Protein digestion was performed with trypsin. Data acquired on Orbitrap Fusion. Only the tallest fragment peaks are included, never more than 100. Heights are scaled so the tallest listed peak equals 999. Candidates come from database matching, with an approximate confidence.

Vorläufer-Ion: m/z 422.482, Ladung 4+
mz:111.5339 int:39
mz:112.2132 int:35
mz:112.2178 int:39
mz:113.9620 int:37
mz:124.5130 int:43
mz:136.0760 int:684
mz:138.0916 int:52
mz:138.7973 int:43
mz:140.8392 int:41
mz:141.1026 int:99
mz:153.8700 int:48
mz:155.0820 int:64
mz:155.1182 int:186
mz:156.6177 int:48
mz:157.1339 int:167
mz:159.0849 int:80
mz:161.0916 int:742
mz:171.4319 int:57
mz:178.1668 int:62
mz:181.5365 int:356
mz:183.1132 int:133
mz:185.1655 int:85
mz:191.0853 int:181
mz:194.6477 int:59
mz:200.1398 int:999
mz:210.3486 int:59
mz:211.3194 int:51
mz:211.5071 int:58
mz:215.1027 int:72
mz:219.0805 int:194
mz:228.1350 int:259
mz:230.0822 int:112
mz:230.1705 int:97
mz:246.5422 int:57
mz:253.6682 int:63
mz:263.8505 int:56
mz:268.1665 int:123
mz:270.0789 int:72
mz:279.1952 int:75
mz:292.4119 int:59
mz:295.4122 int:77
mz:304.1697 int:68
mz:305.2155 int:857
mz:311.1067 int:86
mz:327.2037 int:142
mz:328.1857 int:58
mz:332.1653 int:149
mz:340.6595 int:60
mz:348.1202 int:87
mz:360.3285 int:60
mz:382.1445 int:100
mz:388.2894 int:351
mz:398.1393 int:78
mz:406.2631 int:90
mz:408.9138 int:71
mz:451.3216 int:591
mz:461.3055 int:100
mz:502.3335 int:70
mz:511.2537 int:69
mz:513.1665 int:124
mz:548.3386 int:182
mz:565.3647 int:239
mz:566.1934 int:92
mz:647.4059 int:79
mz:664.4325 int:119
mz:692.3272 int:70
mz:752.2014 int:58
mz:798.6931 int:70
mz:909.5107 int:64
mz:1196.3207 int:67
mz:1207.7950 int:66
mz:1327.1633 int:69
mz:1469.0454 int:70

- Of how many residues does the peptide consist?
  Number of residues: 12.

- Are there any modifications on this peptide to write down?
  Yes (oxidation on M7 and a TMTpro tag on K12).

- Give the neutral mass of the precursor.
  1685.899 Da = 4 × (m/z − 1.00728).

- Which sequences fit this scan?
  NLVDSYM[Oxidation]AIVNK[TMTpro] (99%)

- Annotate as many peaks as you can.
  a2+ at 200.1398 | intact tag at 305.2155 | Imm-Y at 136.0760 | y1+ at 451.3216 | b2+ at 228.1350 | y2+ at 565.3647 | y2-NH3+ at 548.3386 | int. M[Oxidation]AI at 332.1653 | b3+ at 327.2037 | int. DSYM[Oxidation] at 513.1665 | y3+ at 664.4325 | int. YM[Oxidation]A at 382.1445 | y3-NH3+ at 647.4059 | int. SYM[Oxidation] at 398.1393 | b6+ at 692.3272 | b5-H2O+ at 511.2537 | int. LVD at 328.1857

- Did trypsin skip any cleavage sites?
  It has none.